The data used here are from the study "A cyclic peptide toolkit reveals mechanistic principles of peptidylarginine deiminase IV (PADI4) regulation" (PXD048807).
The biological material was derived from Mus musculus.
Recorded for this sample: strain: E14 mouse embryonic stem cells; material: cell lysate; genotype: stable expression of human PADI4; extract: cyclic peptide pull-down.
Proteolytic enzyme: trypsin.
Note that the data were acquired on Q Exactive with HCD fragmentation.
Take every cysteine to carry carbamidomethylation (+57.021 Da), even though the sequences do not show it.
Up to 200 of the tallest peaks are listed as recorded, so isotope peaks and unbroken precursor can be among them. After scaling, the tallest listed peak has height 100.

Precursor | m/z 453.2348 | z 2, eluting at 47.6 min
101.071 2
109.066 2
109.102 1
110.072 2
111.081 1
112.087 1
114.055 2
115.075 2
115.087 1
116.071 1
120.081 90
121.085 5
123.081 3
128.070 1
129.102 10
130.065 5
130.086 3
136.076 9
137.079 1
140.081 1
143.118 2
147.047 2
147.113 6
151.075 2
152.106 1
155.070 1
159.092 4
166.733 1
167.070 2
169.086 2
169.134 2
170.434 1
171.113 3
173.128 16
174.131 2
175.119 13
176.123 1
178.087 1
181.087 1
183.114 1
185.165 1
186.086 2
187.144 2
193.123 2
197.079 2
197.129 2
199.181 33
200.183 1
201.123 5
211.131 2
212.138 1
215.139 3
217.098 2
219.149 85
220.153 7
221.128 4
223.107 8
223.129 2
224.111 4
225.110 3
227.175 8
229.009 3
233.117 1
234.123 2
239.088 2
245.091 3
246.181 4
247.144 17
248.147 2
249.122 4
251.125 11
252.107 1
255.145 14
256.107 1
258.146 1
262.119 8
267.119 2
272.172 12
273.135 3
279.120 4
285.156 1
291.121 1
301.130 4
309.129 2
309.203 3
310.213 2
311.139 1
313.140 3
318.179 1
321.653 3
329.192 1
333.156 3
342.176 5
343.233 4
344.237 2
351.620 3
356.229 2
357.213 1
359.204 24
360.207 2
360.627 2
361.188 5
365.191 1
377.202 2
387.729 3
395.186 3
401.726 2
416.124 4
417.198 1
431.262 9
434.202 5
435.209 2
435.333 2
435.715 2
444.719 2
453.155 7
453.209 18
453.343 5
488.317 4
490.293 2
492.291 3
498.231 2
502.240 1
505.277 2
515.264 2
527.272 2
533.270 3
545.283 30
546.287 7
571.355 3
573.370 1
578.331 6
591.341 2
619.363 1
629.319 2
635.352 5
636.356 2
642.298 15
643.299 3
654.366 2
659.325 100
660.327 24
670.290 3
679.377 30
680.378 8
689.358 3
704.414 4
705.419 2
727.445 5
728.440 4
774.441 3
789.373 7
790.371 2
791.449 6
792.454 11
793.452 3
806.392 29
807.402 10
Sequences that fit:
1. VFNWSPR | 0.99
Chemical formula: C43H60N12O10; Share of listed intensity explained: 55%; Backbone bonds with an ion: 6 of 6; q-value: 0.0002; Protein match: Intraflagellar transport protein 172 homolog (Ift172, Q6VH22); Taxon: Mus musculus; Neutral mass: 904.455 Da
Fragment annotation:
175.119,y1
272.172,y2
359.204,y3
545.283,y4
659.325,y5
806.392,y6
247.144,b2
361.188,b3
255.145,y2-NH3
342.176,y3-NH3
527.272,y4-H2O
642.298,y5-NH3
321.653,y5-NH3^2+
789.373,y6-NH3
395.186,y6-NH3^2+
219.149,a2
444.719,parent-NH3^2+
234.123,internal-FN-CO
262.119,internal-FN
273.135,internal-NW-CO
301.130,internal-NW
112.087,R-NH3 immonium
120.081,F immonium
159.092,W immonium
121.085,F immonium iso1
176.123,y1 iso1
220.153,a2 iso1
248.147,b2 iso1
360.207,y3 iso1
546.287,y4 iso1
643.299,y5-NH3 iso1
660.327,y5 iso1
790.371,y6-NH3 iso1
807.402,y6 iso1